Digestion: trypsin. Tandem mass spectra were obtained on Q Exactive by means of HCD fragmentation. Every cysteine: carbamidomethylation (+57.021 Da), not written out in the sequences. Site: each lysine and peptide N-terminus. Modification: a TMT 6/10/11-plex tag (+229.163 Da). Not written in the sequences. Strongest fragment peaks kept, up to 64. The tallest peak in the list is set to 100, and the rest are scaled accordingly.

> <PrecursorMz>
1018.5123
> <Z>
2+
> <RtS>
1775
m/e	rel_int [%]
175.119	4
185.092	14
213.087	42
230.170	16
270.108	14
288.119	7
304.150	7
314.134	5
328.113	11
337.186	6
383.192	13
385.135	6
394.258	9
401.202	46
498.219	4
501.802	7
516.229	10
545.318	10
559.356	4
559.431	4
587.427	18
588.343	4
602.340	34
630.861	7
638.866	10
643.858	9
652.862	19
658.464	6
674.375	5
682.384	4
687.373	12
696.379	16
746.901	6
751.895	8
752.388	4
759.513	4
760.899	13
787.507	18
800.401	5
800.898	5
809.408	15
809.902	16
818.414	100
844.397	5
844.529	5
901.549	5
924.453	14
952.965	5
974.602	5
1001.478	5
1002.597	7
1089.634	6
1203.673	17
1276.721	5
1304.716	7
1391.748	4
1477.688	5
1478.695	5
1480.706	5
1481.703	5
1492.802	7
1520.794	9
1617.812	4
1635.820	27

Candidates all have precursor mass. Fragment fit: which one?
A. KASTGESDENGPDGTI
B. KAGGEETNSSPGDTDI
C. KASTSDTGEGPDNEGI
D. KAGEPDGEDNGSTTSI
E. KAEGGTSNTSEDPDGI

E (KAEGGTSNTSEDPDGI).

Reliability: almost certain
Peak assignments:
818.414	b12++
401.202	y4+
213.087	DP internal
602.340	b8++
1635.820	b12+
652.862	b9++
587.427	b1+
787.507	b3+
1203.673	b8+
230.170	whole tag
696.379	b10++
809.902	b12-NH3++
809.408	b12-H2O++
924.453	b14++
185.092	DP-CO internal
270.108	PDG internal
760.899	b11++
383.192	y4-H2O+
687.373	b10-H2O++
328.113	DPD internal
516.229	y5+
1520.794	b11+
643.858	b9-H2O++
751.895	b11-H2O++
304.150	y3+
1304.716	b9+
1492.802	a11+
1002.597	b6+
658.464	b2+
1089.634	b7+
385.135	DPDG internal
901.549	b5+
1276.721	a9+
844.529	b4+
974.602	a6+
952.965	b15++
559.431	a1+
1391.748	b10+
752.388	b11-NH3++
759.513	a3+
1617.812	b12-H2O+
498.219	y5-H2O+